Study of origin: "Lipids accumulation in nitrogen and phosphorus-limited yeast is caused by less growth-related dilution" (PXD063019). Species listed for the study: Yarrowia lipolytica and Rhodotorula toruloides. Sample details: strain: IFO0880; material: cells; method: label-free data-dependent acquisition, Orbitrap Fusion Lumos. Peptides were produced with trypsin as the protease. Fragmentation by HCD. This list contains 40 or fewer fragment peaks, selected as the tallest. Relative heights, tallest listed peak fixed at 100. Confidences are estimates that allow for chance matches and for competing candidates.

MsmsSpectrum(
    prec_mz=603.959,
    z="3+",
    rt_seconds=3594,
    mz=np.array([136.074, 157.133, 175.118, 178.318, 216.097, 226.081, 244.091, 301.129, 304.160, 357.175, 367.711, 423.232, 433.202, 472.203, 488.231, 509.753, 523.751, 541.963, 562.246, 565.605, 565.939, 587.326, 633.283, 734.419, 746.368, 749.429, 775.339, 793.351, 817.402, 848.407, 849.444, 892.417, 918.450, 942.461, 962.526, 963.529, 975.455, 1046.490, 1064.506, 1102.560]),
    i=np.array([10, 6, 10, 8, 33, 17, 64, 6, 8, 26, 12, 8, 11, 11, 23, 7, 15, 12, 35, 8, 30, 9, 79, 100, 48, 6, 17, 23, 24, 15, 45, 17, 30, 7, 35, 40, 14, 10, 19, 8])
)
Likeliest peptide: YHELSYVTALAEEER
Match confidence: 0.99
Competing matches: -
Formula: C80H120N20O28 | Share of listed intensity explained: 44% | Bond coverage: 10 of 14 | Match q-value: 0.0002 | Residues whose order the peaks leave open: Y1-H2, E3-Y6
Ions assigned:
136.074: imm Y
175.118: y1
301.129: b2
304.160: y2
433.202: y3
488.231: b8-H2O 2+
523.751: b9-H2O 2+
562.246: y4
633.283: y5
746.368: y6
775.339: b6-H2O
793.351: b6
817.402: y7
892.417: b7
918.450: y8
975.455: b8-H2O
1046.490: b9-H2O
1064.506: b9
Further peaks fit a co-eluting peptide: NELDPTLTFR, charge 2, m/z 603.31; its peaks: b2 244.091, b3 357.175, y3 423.232, b4 472.203, y6 734.419, y7 849.444, y8 962.526